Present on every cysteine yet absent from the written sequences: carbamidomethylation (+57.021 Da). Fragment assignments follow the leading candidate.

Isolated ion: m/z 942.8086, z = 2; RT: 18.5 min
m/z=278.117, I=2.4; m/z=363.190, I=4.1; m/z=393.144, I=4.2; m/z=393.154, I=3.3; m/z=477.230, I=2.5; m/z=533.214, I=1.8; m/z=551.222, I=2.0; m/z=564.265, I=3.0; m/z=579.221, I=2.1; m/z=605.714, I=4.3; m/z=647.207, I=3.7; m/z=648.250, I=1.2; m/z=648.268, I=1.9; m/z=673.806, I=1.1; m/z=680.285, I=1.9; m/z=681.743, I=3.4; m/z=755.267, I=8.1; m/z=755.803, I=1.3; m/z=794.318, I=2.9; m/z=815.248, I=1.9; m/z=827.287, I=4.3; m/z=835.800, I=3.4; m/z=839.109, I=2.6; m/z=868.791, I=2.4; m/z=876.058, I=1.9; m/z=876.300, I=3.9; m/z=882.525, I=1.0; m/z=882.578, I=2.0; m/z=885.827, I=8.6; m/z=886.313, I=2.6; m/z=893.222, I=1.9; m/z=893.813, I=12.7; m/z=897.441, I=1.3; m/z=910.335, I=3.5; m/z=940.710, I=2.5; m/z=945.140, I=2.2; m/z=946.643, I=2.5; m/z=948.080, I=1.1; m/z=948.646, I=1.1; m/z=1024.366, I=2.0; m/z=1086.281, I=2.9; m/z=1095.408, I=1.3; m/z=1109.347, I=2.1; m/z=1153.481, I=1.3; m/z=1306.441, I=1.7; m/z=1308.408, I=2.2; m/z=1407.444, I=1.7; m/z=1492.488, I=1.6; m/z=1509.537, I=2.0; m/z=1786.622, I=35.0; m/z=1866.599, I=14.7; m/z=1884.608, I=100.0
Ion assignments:
* 278.117 = b_2
* 363.190 = y_3
* 393.144 = b_3
* 477.230 = y_4
* 564.265 = y_5
* 579.221 = b_4
* 648.250 = b_5-H3PO4
* 755.267 = y_13-H3PO4(2+)
* 794.318 = y_7
* 893.813 = parent-H3PO4(2+)
* 1024.366 = y_9
* 1492.488 = y_12
* 1509.537 = y_13-H3PO4
* 1884.608 = parent
Sequence: YNDWS[+79.9663]DDDDDSNESK (99%)
PTMs: phosphorylation on S5 | Molecular formula: C72H98N19O39P | Calculated monoisotopic mass: 1883.6007 Da | Bonds covered: 8 of 14 | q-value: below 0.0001 | Neutral mass: 1883.603 Da

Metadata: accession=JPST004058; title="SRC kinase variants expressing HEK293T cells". Sample organism: Homo sapiens. The sample: strain: HEK293T; material: cell lysate; extract: TiO2 phosphopeptide enrichment. The proteins were cleaved with trypsin.